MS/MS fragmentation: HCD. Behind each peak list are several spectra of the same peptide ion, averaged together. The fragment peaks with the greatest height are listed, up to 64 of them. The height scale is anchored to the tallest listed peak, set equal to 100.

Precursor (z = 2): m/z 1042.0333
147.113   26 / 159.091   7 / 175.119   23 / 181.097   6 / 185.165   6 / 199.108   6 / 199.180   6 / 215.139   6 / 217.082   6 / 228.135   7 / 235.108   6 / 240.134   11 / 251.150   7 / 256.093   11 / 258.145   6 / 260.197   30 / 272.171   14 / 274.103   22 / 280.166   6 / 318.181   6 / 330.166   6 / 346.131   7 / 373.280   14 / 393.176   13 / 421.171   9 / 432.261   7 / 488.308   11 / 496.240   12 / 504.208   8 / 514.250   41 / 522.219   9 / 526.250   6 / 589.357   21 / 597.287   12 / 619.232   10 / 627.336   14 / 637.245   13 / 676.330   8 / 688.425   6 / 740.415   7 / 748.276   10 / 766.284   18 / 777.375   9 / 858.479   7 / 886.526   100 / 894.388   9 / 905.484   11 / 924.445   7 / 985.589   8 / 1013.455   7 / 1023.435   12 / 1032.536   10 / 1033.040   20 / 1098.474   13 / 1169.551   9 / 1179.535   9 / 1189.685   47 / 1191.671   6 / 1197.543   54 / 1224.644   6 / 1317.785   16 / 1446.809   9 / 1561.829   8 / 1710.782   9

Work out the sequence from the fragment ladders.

For the precursor at m/z 1042.0333 in charge state 2+, the neutral mass is 2082.052 Da.

y ladder as read from the C-terminus, with water plus a proton (19.018) as the base:
y1 147.113: +128.095 = K
y2 260.197: +113.084 = L/I
y3 373.280: +113.083 = L/I
y4 488.308: +115.028 = D
y5 589.357: +101.049 = T
y6 688.425: +99.068 = V
y8 886.526: +198.101 = maybe P + T; order not shown
y9 985.589: +99.063 = V
y11 1189.685: +204.096 = maybe F + G; order not shown
y12 1317.785: +128.100 = K
y13 1446.809: +129.024 = E
y14 1561.829: +115.020 = D
From the end of the y ladder to the whole peptide (MH+): 521.23 = residues left unassigned

Series: b; read from: N-terminus; start: a proton (1.007):
b? 274.103: +273.096 = maybe S + W; order not shown
b? 421.171: +147.068 = F
b? 522.219: +101.048 = T
b? 637.245: +115.026 = D
b? 766.284: +129.039 = E
b? 894.388: +128.104 = K
b? 1098.474: +204.086 = maybe F + G; order not shown
b? 1197.543: +99.069 = V
b? 1710.782: +513.239 = residues left unassigned
Taking water and the last b ion from MH+ leaves 354.27 = residues left unassigned

What the steps support is <gap 273.096>FTDEK<gap 204.086>V<gap 198.101>VTDLLK; they leave the rest open. L stands for leucine or isoleucine, which have the same mass.

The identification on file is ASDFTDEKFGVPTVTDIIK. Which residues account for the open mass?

Gap 273.096 -> ASD (273.096)
Gap 204.086 -> FG (204.090)
Gap 198.101 -> PT (198.100)
The whole peptide comes to 2082.052 Da, against 2082.052 measured.

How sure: 0.99
Peak identities:
- y(1), 147.113
- int. PT-H2O, 181.097
- int. PT, 199.108
- int. TD, 217.082
- int. EK-H2O, 240.134
- b(3)-H2O, 256.093
- int. EK, 258.145
- y(2), 260.197
- b(3), 274.103
- int. TDI, 330.166
- y(3), 373.280
- a(4), 393.176
- b(4), 421.171
- int. KFGV, 432.261
- y(4), 488.308
- b(5)-H2O, 504.208
- int. PTVTD, 514.250
- b(5), 522.219
- y(5), 589.357
- b(6)-H2O, 619.232
- int. PTVTDI, 627.336
- b(6), 637.245
- y(6), 688.425
- b(7)-H2O, 748.276
- b(7), 766.284
- y(8), 886.526
- b(8), 894.388
- y(16) 2+, 905.484
- y(9), 985.589
- b(9)-H2O, 1023.435
- p-H2O 2+, 1033.040
- b(10), 1098.474
- a(11), 1169.551
- b(11)-H2O, 1179.535
- y(11), 1189.685
- b(11), 1197.543
- y(12), 1317.785
- y(13), 1446.809
- y(14), 1561.829
- b(16), 1710.782